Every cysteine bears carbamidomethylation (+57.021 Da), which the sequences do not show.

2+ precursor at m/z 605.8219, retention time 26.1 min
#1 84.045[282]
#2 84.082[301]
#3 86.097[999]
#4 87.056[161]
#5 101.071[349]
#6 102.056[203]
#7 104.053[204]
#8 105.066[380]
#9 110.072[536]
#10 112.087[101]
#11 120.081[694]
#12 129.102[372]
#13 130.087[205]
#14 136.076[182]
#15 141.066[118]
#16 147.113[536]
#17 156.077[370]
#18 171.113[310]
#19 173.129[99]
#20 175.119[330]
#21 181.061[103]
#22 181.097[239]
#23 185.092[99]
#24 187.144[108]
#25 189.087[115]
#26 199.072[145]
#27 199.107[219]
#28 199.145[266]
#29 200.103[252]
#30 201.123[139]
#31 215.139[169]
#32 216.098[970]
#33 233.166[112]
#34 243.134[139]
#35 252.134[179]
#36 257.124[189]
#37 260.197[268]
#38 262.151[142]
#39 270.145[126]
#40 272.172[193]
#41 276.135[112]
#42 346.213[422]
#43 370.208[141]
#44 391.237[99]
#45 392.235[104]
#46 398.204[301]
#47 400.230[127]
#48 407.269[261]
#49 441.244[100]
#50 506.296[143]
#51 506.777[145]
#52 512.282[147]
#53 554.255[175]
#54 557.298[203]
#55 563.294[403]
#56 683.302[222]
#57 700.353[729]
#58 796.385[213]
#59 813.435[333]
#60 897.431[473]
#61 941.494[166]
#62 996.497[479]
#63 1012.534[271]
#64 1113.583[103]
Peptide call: PTAQIHYQPR
Assignment confidence: 99%
Alternatives: nothing close
Chemical formula: C54H83N17O15
Error: +3.1 ppm
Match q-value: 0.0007
Peptide ends: one end was not made by the enzyme
Explained peaks:
#1 84.045[282] "immonium Q-17"
#2 84.082[301] "?"
#3 86.097[999] "immonium L/I"
#4 87.056[161] "?"
#5 101.071[349] "immonium Q"
#6 102.056[203] "?"
#7 104.053[204] "?"
#8 105.066[380] "?"
#9 110.072[536] "immonium H"
#10 112.087[101] "immonium R-17"
#11 120.081[694] "?"
#12 129.102[372] "?"
#13 130.087[205] "?"
#14 136.076[182] "immonium Y"
#15 141.066[118] "?"
#16 147.113[536] "?"
#17 156.077[370] "?"
#18 171.113[310] "a2"
#19 173.129[99] "?"
#20 175.119[330] "y1"
#21 181.061[103] "?"
#22 181.097[239] "b2-18"
#23 185.092[99] "?"
#24 187.144[108] "?"
#25 189.087[115] "?"
#26 199.072[145] "?"
#27 199.107[219] "b2"
#28 199.145[266] "?"
#29 200.103[252] "?"
#30 201.123[139] "?"
#31 215.139[169] "?"
#32 216.098[970] "?"
#33 233.166[112] "?"
#34 243.134[139] "?"
#35 252.134[179] "b3-18"
#36 257.124[189] "?"
#37 260.197[268] "?"
#38 262.151[142] "?"
#39 270.145[126] "b3"
#40 272.172[193] "y2"
#41 276.135[112] "?"
#42 346.213[422] "?"
#43 370.208[141] "a4"
#44 391.237[99] "?"
#45 392.235[104] "?"
#46 398.204[301] "b4"
#47 400.230[127] "y3"
#48 407.269[261] "?"
#49 441.244[100] "?"
#50 506.296[143] "?"
#51 506.777[145] "?"
#52 512.282[147] "?"
#53 554.255[175] "?"
#54 557.298[203] "y9^2"
#55 563.294[403] "y4"
#56 683.302[222] "?"
#57 700.353[729] "y5"
#58 796.385[213] "?"
#59 813.435[333] "y6"
#60 897.431[473] "?"
#61 941.494[166] "y7"
#62 996.497[479] "?"
#63 1012.534[271] "y8"
#64 1113.583[103] "y9"

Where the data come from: The digest was prepared with trypsin. Spectra were acquired by HCD fragmentation.